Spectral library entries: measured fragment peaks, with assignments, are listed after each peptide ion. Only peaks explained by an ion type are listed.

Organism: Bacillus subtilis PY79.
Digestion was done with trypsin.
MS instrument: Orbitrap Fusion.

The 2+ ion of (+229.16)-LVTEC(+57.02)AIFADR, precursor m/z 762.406
m/z=1181.571; rel=27; label=y10
m/z=1083.501; rel=79; label=y9 13C
m/z=1082.498; rel=69; label=y9
m/z=1016.569; rel=47; label=b7
m/z=981.453; rel=31; label=y8
m/z=903.484; rel=206; label=b6
m/z=875.486; rel=39; label=a6
m/z=852.407; rel=68; label=y7
m/z=832.446; rel=149; label=b5
m/z=804.452; rel=46; label=a5
m/z=692.378; rel=27; label=y6
m/z=672.417; rel=122; label=b4
m/z=621.340; rel=24; label=y5
m/z=543.372; rel=67; label=b3
m/z=508.254; rel=30; label=y4
m/z=491.227; rel=34; label=y8²⁺
m/z=462.167; rel=46; label=internal-TEC(+57.02)A
m/z=442.324; rel=186; label=b2
m/z=414.329; rel=32; label=a2
m/z=361.184; rel=25; label=y3
m/z=361.119; rel=25; label=internal-EC(+57.02)A
m/z=345.160; rel=45; label=internal-C(+57.02)AI
m/z=344.157; rel=25; label=y3-NH3
m/z=343.255; rel=358; label=b1
m/z=315.260; rel=256; label=a1
m/z=273.120; rel=41; label=y2-NH3
m/z=230.171; rel=1000; label=whole tag
m/z=175.119; rel=364; label=y1
m/z=158.093; rel=58; label=y1-NH3
m/z=133.043; rel=34; label=C(cam) immonium
m/z=120.081; rel=130; label=F immonium
Confidence in the match: confident

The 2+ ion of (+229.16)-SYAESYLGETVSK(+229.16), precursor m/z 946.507
m/z=1412.748; rel=44; label=y11
m/z=1341.714; rel=69; label=y10
m/z=1330.637; rel=131; label=b10
m/z=1312.621; rel=60; label=b10-H2O
m/z=1229.589; rel=217; label=b9
m/z=1212.668; rel=132; label=y9
m/z=1201.589; rel=61; label=a9
m/z=1125.638; rel=96; label=y8
m/z=1100.548; rel=165; label=b8
m/z=1043.526; rel=281; label=b7
m/z=1015.531; rel=56; label=a7
m/z=962.573; rel=266; label=y7
m/z=937.500; rel=50; label=precursor-H2O²⁺
m/z=930.442; rel=513; label=b6
m/z=912.433; rel=255; label=b6-H2O
m/z=902.447; rel=328; label=a6
m/z=849.490; rel=407; label=y6
m/z=792.469; rel=61; label=y5
m/z=767.379; rel=673; label=b5
m/z=749.369; rel=187; label=b5-H2O
m/z=739.385; rel=149; label=a5
m/z=680.347; rel=683; label=b4
m/z=663.426; rel=262; label=y4
m/z=652.352; rel=213; label=a4
m/z=562.377; rel=185; label=y3
m/z=551.304; rel=427; label=b3
m/z=523.309; rel=132; label=a3
m/z=480.267; rel=450; label=b2
m/z=463.309; rel=505; label=y2
m/z=462.256; rel=50; label=b2-H2O
m/z=452.272; rel=239; label=a2
m/z=376.277; rel=300; label=y1
m/z=317.203; rel=456; label=b1
m/z=289.208; rel=184; label=a1
m/z=288.120; rel=69; label=internal-AES
m/z=270.109; rel=42; label=internal-AES-H2O
m/z=251.103; rel=35; label=internal-SY
m/z=230.171; rel=1000; label=whole tag
m/z=136.076; rel=95; label=Y immonium
Confidence in the match: confident

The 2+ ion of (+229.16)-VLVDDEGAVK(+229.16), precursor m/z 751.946
m/z=1061.567; rel=74; label=y8
m/z=962.501; rel=76; label=y7
m/z=900.490; rel=59; label=b6
m/z=847.470; rel=91; label=y6
m/z=771.446; rel=103; label=b5
m/z=732.450; rel=37; label=y5
m/z=603.404; rel=70; label=y4
m/z=546.383; rel=44; label=y3
m/z=541.393; rel=79; label=b3
m/z=475.346; rel=64; label=y2
m/z=442.324; rel=209; label=b2
m/z=376.277; rel=355; label=y1
m/z=329.240; rel=260; label=b1
m/z=301.245; rel=205; label=a1
m/z=230.171; rel=1000; label=whole tag
Confidence in the match: confident